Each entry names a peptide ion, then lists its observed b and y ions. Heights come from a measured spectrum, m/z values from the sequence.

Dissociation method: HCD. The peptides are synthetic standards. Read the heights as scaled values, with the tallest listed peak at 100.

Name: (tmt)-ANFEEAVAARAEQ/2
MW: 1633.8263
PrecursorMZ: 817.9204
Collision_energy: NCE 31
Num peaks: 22
147.076 26 y1
301.207 43 b1
415.250 27 b2
503.257 10 y4
562.319 18 b3
574.294 9 y5
644.846 43 b10^2+
645.331 37 y6
680.365 12 b11^2+
691.361 25 b4
744.400 25 y7
744.886 100 b12^2+
815.437 39 y8
820.404 36 b5
891.441 34 b6
944.480 30 y9
990.509 29 b7
1061.547 18 b8
1073.522 14 y10
1132.584 12 b9
1220.591 14 y11
1334.634 22 y12

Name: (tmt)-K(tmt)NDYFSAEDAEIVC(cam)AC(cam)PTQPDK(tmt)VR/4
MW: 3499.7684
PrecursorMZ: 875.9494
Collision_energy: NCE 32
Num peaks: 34
175.119 10 y1
316.226 18 y3^2+
408.753 52 b3^2+
422.266 4 y5^2+
490.284 9 b4^2+
563.818 20 b5^2+
585.346 17 y8^2+
607.335 19 b6^2+
631.445 8 y3
642.853 17 b7^2+
665.361 10 y9^2+
700.880 5 y10^2+
707.374 17 b8^2+
764.888 47 b9^2+
780.895 28 y11^2+
800.406 26 b10^2+
830.429 33 y12^2+
864.928 100 b11^2+
886.971 17 y13^2+
921.470 38 b12^2+
951.492 11 y14^2+
971.004 14 b13^2+
987.011 16 y15^2+
1044.524 9 y16^2+
1051.019 5 b14^2+
1086.538 4 b15^2+
1109.046 6 y17^2+
1109.560 7 b23^3+
1144.564 6 y18^2+
1169.684 22 y8
1188.080 5 y19^2+
1343.146 6 y21^2+
1400.752 4 y10
1560.782 4 y11

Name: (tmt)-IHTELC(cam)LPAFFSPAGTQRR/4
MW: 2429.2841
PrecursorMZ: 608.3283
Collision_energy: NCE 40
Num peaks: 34
175.119 29 y1
240.660 19 b2^2+
291.184 27 b3^2+
331.220 1 y2
343.254 25 b1
355.705 69 b4^2+
393.222 15 y7^2+
412.247 29 b5^2+
436.738 12 y8^2+
445.570 2 y12^3+
480.313 39 b2
483.265 3 y13^3+
492.263 11 b6^2+
510.273 15 y9^2+
548.805 1 b7^2+
581.361 12 b3
583.807 32 y10^2+
617.348 3 y5
619.325 35 y11^2+
667.852 100 y12^2+
688.385 2 y6
710.403 45 b4
724.394 10 y13^2+
785.438 13 y7
804.409 8 y14^2+
823.488 28 b5
860.951 3 y15^2+
872.470 9 y8
983.518 9 b6
1019.538 5 y9
1096.602 2 b7
1166.607 2 y10
1237.644 2 y11
1334.696 2 y12

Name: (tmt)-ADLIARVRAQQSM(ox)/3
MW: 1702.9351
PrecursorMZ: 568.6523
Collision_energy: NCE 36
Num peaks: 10
166.053 40 y1
253.085 20 y2
416.234 100 b2
435.274 20 b6^2+
529.318 50 b3
598.377 20 b9^2+
642.402 30 b4
644.861 20 y11^2+
662.407 20 b10^2+
713.440 10 b5

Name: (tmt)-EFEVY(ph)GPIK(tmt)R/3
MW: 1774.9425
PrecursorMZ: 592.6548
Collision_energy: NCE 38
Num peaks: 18
175.119 100 y1
266.692 36 y2^2+
323.234 4 y3^2+
359.213 62 b1
371.760 23 y4^2+
400.271 19 y5^2+
506.281 33 b2
521.786 9 y6^2+
532.377 5 y2
571.320 37 y7^2+
635.324 94 b3
635.842 5 y8^2+
709.376 22 y9^2+
734.392 70 b4
799.535 14 y5
801.423 43 b9^2+
977.422 16 b5
1034.443 20 b6

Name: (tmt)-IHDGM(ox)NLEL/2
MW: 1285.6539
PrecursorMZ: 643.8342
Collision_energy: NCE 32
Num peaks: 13
261.145 1 y2
326.684 5 b4^2+
343.254 2 b1
400.202 18 b5^2+
457.224 100 b6^2+
480.313 5 b2
513.766 39 b7^2+
578.287 25 b8^2+
595.340 6 b3
652.362 3 b4
799.397 4 b5
913.440 4 b6
1026.524 2 b7

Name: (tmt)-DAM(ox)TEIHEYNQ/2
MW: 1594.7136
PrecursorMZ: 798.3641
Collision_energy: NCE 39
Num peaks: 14
147.076 13 y1
261.119 13 y2
345.197 35 b1
416.234 28 b2
424.183 3 y3
522.255 35 b7^2+
563.270 18 b3
586.776 18 b8^2+
664.317 18 b4
668.308 2 b9^2+
690.284 7 y5
793.360 100 b5
906.444 58 b6
1043.503 2 b7

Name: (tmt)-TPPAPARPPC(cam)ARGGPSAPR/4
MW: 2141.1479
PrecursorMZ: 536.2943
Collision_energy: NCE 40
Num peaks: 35
175.119 34 y1
264.150 7 y5^2+
272.172 10 y2
292.661 2 y6^2+
331.218 100 b1
343.209 7 y3
399.222 2 y8^2+
408.208 4 y12^3+
428.271 8 b2
430.241 12 y4
434.741 5 y9^2+
460.242 2 y13^3+
460.779 18 b7^2+
501.280 7 b12^3+
514.756 3 y10^2+
516.272 12 y15^3+
527.294 11 y5
539.294 3 b14^3+
539.951 2 y16^3+
563.283 17 y11^2+
572.302 25 y17^3+
584.315 9 y6
596.361 50 b4
600.656 15 b16^3+
604.653 93 y18^3+
611.809 90 y12^2+
624.335 13 b17^3+
637.847 3 b10^2+
641.337 31 y7
656.686 5 b18^3+
764.450 3 b6
773.905 4 y15^2+
809.423 4 y16^2+
857.950 11 y17^2+
906.476 5 y18^2+

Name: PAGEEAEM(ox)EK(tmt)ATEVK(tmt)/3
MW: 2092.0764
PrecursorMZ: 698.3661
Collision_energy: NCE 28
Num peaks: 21
169.097 38 b2
226.119 19 b3
355.161 40 b4
376.276 39 y1
475.344 36 y2
484.204 23 b5
555.241 20 b6
567.368 29 y6^2+
604.387 31 y3
631.890 26 y7^2+
659.313 43 b10^2+
694.832 59 b11^2+
705.434 92 y4
745.356 13 b12^2+
769.929 44 y9^2+
776.472 42 y5
805.447 84 y10^2+
809.877 19 b13^2+
869.969 56 y11^2+
963.001 100 y13^2+
998.519 34 y14^2+